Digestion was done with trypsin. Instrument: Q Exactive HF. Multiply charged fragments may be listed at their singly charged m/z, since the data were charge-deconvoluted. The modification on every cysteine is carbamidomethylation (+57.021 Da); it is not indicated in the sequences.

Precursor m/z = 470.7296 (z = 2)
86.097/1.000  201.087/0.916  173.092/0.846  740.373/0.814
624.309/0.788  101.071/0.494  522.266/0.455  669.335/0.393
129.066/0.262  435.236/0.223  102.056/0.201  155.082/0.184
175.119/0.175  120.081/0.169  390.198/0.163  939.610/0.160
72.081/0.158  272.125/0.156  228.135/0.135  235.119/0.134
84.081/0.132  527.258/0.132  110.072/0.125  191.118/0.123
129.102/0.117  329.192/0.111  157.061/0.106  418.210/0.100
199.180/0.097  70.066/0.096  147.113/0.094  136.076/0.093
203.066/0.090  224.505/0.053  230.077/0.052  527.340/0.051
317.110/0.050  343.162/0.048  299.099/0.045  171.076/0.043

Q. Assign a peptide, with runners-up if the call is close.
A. AEAFSPYR - confident

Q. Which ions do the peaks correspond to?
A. [(70.066, "imm(P)"), (102.056, "imm(E)"), (120.081, "imm(F)"), (136.076, "imm(Y)"), (173.092, "a(2)"), (175.119, "y(1)"), (201.087, "b(2)"), (272.125, "b(3)"), (418.210, "y(3)-NH3"), (435.236, "y(3)"), (522.266, "y(4)"), (669.335, "y(5)"), (740.373, "y(6)")]